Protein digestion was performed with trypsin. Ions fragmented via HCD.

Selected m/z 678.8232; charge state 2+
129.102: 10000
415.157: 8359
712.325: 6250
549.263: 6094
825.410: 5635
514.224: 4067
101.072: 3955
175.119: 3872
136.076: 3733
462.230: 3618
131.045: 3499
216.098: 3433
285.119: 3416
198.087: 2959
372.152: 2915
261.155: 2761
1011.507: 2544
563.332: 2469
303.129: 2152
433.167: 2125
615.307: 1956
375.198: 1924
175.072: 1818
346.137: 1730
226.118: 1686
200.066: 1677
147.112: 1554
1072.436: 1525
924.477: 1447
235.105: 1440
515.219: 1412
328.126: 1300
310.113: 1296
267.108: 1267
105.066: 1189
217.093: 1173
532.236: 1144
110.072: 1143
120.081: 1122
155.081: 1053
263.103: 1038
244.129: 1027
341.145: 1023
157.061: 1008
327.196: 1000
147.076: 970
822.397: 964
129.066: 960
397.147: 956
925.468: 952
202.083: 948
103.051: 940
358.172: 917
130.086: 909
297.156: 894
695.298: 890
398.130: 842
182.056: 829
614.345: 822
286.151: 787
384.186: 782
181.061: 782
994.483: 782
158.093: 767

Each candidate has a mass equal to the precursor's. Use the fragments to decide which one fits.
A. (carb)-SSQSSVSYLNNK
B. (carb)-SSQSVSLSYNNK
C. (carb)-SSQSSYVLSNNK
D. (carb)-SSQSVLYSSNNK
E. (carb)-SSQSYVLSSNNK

(carb)-SSQSVLYSSNNK, candidate D.

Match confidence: 0.99
Fragment assignments:
m/z 129.102: y1-18
m/z 415.157: b4-18
m/z 712.325: y6
m/z 549.263: y5
m/z 825.410: y7
m/z 514.224: b5-18
m/z 101.072: imm(Q)
m/z 136.076: imm(Y)
m/z 462.230: y4
m/z 131.045: b1
m/z 216.098: int. SQ
m/z 285.119: int. SQS-18
m/z 198.087: int. SQ-18
m/z 261.155: y2
m/z 1011.507: y9
m/z 303.129: int. SQS
m/z 433.167: b4
m/z 375.198: y3
m/z 175.072: int. SS
m/z 346.137: b3
m/z 200.066: b2-18
m/z 147.112: y1
m/z 924.477: y8
m/z 328.126: b3-18
m/z 532.236: b5
m/z 244.129: y2-17
m/z 157.061: int. SS-18
m/z 147.076: int. SS-28
m/z 202.083: int. SN
m/z 103.051: a1
m/z 358.172: y3-17
m/z 130.086: y1-17
m/z 695.298: y6-17
m/z 994.483: y9-17